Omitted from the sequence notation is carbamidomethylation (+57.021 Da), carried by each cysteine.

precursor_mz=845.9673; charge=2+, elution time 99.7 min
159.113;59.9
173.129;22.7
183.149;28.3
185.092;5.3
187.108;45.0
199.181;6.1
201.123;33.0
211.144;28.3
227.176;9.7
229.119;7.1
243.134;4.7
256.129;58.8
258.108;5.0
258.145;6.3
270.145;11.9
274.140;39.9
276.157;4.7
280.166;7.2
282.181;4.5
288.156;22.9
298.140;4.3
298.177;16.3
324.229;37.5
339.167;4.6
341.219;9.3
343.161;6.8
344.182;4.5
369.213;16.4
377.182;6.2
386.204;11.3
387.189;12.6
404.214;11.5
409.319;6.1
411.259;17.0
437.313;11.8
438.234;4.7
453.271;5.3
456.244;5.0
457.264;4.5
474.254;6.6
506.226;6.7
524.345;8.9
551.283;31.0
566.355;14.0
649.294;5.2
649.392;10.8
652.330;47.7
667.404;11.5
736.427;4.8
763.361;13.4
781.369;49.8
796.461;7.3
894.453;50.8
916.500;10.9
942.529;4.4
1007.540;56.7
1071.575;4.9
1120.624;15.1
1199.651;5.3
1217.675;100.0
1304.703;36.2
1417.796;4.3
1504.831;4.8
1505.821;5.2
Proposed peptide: SVSLSPILIETFQEK
Estimated probability: 99%
Alternatives: none in contention
Calculated monoisotopic mass: 1689.9189 Da
Precursor mass error: +0.7 ppm
Matched intensity: 89%
Cleavages seen: 12 of 14
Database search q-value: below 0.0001
Protein: Peptidase S1 domain-containing protein (g.11980, A0A1B6F8I6)
Location: 549-563
Residues the ladder does not order: S1-V2, E14-K15
Peak labels: 276.157 is y2; 404.214 is y3; 551.283 is y4; 652.330 is y5; 781.369 is y6; 894.453 is y7; 1007.540 is y8; 1120.624 is y9; 1217.675 is y10; 1304.703 is y11; 1417.796 is y12; 1504.831 is y13; 187.108 is b2; 274.140 is b3; 474.254 is b5; 258.145 is y2-H2O; 386.204 is y3-H2O; 387.189 is y3-NH3; 763.361 is y6-H2O; 256.129 is b3-H2O; 369.213 is b4-H2O; 456.244 is b5-H2O; 159.113 is a2; 173.129 is int. SL-CO; 183.149 is int. PI-CO; 185.092 is int. SP; 199.181 is int. IL-CO; 201.123 is int. SL; 211.144 is int. PI; 227.176 is int. IL; 243.134 is int. IE; 258.108 is int. QE; 270.145 is int. SLS-H2O; 280.166 is int. LSP-H2O; 288.156 is int. SLS; 298.177 is int. LSP; 324.229 is int. PIL; 344.182 is int. IET; 377.182 is int. TFQ; 411.259 is int. LSPI; 437.313 is int. PILI; 457.264 is int. LIET; 506.226 is int. ETFQ; 566.355 is int. PILIE; 667.404 is int. PILIET

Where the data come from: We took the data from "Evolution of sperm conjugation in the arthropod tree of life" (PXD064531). Experimental condition: organism: Cuerna striata; material: spermatostyles (pooled from several males); extract: SDS-PAGE gel slice, in-gel tryptic digest; fraction: gel slice 2. Digestion enzyme: trypsin. Acquisition instrument: Orbitrap Fusion Lumos.